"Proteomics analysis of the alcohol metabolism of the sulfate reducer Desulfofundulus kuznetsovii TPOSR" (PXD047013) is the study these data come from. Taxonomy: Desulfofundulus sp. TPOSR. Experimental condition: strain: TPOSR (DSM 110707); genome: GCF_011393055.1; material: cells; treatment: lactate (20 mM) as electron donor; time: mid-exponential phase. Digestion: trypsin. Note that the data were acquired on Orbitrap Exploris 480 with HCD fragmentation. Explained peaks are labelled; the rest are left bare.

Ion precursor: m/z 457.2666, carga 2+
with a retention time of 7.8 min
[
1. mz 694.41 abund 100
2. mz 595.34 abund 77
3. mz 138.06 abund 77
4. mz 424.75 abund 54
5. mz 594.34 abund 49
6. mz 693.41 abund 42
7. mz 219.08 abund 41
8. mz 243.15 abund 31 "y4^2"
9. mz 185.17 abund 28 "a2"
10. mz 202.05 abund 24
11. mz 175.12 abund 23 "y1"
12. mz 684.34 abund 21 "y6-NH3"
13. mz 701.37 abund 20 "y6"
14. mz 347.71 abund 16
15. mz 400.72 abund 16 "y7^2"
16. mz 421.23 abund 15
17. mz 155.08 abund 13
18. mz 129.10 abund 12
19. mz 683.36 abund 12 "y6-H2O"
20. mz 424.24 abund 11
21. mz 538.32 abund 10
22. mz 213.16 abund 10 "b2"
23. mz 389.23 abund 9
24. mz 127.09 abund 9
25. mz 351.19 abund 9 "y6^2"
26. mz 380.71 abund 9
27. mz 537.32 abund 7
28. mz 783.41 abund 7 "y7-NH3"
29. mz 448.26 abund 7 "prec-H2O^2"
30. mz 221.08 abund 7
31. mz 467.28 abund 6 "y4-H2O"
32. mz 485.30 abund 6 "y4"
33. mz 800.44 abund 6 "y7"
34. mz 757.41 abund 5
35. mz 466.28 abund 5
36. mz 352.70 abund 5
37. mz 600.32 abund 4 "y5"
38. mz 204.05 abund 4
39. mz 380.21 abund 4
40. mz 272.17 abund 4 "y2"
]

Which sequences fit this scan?
IVTDGRPR
Confidence in the match: secure
Not ruled out: nothing close

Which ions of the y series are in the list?
y1, y2, y4, y5, y6 and y7.

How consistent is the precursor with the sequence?
Error in ppm: +5.0 (calculated m/z 457.2643).

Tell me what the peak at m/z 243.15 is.
The signal at m/z 243.15 is annotated y4^2: the last 4 residues (GRPR), charge 2+.

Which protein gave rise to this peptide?
Adenine-specific DNA methylase, contains a Zn-ribbon domain (SAMN02745219_00716, A0A1M6CPJ4, Desulfofundulus thermosubterraneus), residues 367 to 374.